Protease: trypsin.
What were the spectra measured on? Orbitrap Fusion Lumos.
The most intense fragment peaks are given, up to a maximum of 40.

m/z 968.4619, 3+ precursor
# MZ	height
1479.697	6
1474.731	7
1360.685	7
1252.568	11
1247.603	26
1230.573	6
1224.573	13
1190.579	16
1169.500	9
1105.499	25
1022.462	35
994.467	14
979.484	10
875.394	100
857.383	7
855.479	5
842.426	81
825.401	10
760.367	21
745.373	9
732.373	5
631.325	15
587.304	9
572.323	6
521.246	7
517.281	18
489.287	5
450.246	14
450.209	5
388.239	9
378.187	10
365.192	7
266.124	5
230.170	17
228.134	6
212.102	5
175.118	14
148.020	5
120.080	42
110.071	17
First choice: [TMT6plex]-GTENEDFMFLNLGPNHPSSHGAFR
Chance of being right: 90%
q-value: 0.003
Order not fixed by the main ion series: G1-T2, M8-S19, G21-F23
Ion assignments:
175.12	y1+ +R
450.25	y4+ +GAF
587.30	y5+ +H
388.24	b2+ +[TMT6plex]-GT
517.28	b3+ +E
631.33	b4+ +N
760.37	b5+ +E
875.39	b6+ +D
1022.46	b7+ +F
857.38	b6-H2O+
489.29	a3+
732.37	a5+
994.47	a7+
212.10	internal PN
228.13	internal LN
266.12	internal HGA
110.07	immonium H
120.08	immonium F
230.17	intact tag